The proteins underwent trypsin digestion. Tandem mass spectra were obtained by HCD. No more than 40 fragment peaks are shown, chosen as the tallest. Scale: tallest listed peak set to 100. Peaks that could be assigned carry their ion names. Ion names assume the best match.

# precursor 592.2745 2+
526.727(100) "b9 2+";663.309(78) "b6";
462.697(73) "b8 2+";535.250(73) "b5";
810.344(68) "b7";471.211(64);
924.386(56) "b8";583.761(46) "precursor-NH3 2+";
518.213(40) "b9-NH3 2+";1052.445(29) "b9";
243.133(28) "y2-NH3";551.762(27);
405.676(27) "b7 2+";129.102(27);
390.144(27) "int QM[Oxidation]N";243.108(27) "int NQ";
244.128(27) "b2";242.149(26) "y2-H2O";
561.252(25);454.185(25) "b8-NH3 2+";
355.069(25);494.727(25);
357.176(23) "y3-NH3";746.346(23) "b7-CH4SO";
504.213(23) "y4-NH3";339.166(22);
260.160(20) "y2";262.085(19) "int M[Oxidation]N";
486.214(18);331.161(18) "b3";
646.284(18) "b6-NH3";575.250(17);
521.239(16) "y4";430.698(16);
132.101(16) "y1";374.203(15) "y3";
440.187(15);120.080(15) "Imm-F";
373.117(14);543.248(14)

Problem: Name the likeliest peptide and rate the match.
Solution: KDSGFQM[Oxidation]NQL
ID confidence: 99%

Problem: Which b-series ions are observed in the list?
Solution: b2, b3, b5, b6, b7, b8 and b9.

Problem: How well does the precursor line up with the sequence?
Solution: Computed m/z 592.2742, giving +0.4 ppm error.